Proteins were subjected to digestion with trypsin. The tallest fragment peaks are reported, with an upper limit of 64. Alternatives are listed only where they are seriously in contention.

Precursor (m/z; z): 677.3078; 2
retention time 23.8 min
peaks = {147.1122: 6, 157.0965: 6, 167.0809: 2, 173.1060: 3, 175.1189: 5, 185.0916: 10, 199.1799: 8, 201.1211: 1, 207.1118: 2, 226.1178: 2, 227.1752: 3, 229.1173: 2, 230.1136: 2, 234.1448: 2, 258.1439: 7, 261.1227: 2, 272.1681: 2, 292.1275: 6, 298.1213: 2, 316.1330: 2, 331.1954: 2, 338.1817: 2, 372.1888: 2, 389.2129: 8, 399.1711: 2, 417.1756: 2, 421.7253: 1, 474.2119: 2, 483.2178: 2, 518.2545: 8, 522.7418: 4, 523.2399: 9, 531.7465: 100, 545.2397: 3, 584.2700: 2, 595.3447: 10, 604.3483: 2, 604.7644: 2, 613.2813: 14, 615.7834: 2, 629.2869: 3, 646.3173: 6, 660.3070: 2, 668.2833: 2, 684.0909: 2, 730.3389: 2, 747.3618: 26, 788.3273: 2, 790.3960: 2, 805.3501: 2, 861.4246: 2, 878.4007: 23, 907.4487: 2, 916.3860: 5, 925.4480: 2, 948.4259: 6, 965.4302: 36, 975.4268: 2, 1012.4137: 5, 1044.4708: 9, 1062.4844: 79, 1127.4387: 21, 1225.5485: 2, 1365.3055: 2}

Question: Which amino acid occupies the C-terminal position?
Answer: Lysine, symbol K.

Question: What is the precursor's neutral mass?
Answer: It comes to 1352.601 Da, via (m/z − 1.00728) × 2.

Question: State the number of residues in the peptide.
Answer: Peptide length = 12 residues.

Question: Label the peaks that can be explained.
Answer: 147.1122 y1 +K; 389.2129 y3 +NQ; 518.2545 y4 +E; 646.3173 y5 +Q; 747.3618 y6 +T; 878.4007 y7 +M; 965.4302 y8 +S; 483.2178 y8++; 1062.4844 y9 +P; 531.7465 y9++; 1225.5485 y10 +Y; 613.2813 y10++; 292.1275 b3 +GAY; 258.1439 y2-NH3; 372.1888 y3-NH3; 629.2869 y5-NH3; 730.3389 y6-NH3; 474.2119 y8-H2O++; 1044.4708 y9-H2O; 522.7418 y9-H2O++; 604.7644 y10-NH3++; 157.0965 internal PS-CO; 167.0809 internal PS-H2O; 185.0916 internal PS; 230.1136 internal TQ; 261.1227 internal YP; 298.1213 internal PSM-H2O; 316.1330 internal PSM; 417.1756 internal PSMT; 545.2397 internal PSMTQ

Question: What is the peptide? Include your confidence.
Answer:
1. GAYPSMTQENQK [very strong]

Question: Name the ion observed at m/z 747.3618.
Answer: What appears at m/z 747.3618 is y6, namely the last 6 residues (TQENQK), charge 1+.